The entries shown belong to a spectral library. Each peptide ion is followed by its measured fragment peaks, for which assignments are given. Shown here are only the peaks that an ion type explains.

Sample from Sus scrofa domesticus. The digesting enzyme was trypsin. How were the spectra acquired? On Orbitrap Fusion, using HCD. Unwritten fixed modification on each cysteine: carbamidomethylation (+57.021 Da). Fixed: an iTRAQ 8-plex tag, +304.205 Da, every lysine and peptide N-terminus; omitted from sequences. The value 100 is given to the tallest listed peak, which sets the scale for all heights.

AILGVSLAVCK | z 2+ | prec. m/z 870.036
mass_to_charge=376.2441, intensity=100, assignment=b1
mass_to_charge=451.3138, intensity=43, assignment=y1
mass_to_charge=461.3381, intensity=12, assignment=a2
mass_to_charge=489.3286, intensity=46, assignment=b2
mass_to_charge=602.4148, intensity=23, assignment=b3
mass_to_charge=611.3442, intensity=24, assignment=y2
mass_to_charge=659.4380, intensity=22, assignment=b4
mass_to_charge=710.4124, intensity=13, assignment=y3
mass_to_charge=758.5070, intensity=18, assignment=b5
mass_to_charge=781.4517, intensity=12, assignment=y4
mass_to_charge=827.5328, intensity=11, assignment=b6-18
mass_to_charge=845.5370, intensity=11, assignment=b6
mass_to_charge=981.5610, intensity=12, assignment=y6
mass_to_charge=1029.6631, intensity=14, assignment=b8
mass_to_charge=1137.6570, intensity=11, assignment=y8
ID confidence: very high, 99%

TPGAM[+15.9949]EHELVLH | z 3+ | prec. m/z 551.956
mass_to_charge=110.0714, intensity=100, assignment=imm H
mass_to_charge=155.0815, intensity=3, assignment=PG internal
mass_to_charge=156.0768, intensity=89, assignment=y1
mass_to_charge=249.0984, intensity=5, assignment=EH-18 internal
mass_to_charge=251.1506, intensity=6, assignment=y2-18
mass_to_charge=267.1082, intensity=10, assignment=EH internal
mass_to_charge=269.1610, intensity=13, assignment=y2
mass_to_charge=406.2549, intensity=27, assignment=b1
mass_to_charge=522.7518, intensity=6, assignment=b7^2
mass_to_charge=560.3290, intensity=8, assignment=b3
mass_to_charge=587.2763, intensity=12, assignment=b8^2
mass_to_charge=592.3435, intensity=3, assignment=y5-18
mass_to_charge=631.3669, intensity=7, assignment=b4
mass_to_charge=643.8248, intensity=4, assignment=b9^2
ID confidence: high, 95%